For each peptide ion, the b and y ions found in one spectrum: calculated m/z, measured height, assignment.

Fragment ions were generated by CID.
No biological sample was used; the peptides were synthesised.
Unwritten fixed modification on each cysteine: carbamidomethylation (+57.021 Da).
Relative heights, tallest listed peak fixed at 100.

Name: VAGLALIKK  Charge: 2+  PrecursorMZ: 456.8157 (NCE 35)
147.113 7 y1
171.113 25 b2
228.134 18 b3
275.208 7 y2
286.710 1 y5++
341.218 7 b4
343.252 4 y6++
371.763 64 y7++
388.292 9 y3
407.281 78 y8++
412.255 6 b5
501.376 19 y4
525.340 11 b6
572.413 56 y5
638.424 12 b7
685.497 8 y6
742.519 100 y7
766.519 3 b8
813.556 23 y8

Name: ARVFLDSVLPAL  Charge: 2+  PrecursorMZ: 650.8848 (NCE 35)
300.192 48 y3
413.276 8 y4
501.293 3 b9++
549.819 6 b10++
585.338 17 b11++
587.366 2 b5
599.376 2 y6
702.393 2 b6
888.494 13 b8
1001.578 100 b9

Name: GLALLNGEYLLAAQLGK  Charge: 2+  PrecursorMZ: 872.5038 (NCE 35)
317.218 14 y3
355.234 16 b4
407.263 3 y8++
445.277 21 y4
468.318 24 b5
488.795 3 y9++
516.314 53 y5
553.316 2 y10++
581.827 3 y11++
582.361 8 b6
587.351 88 y6
639.382 4 b7
695.390 10 y13++
700.435 52 y7
751.932 41 y14++
768.425 10 b8
787.451 20 y15++
813.519 40 y8
843.993 21 y16++
931.488 13 b9
976.583 55 y9
1044.572 26 b10
1105.625 17 y10
1157.656 28 b11
1162.647 68 y11
1228.694 31 b12
1276.690 100 y12
1299.731 21 b13
1389.774 32 y13
1427.789 15 b14
1502.858 6 y14
1540.873 16 b15
1597.895 4 b16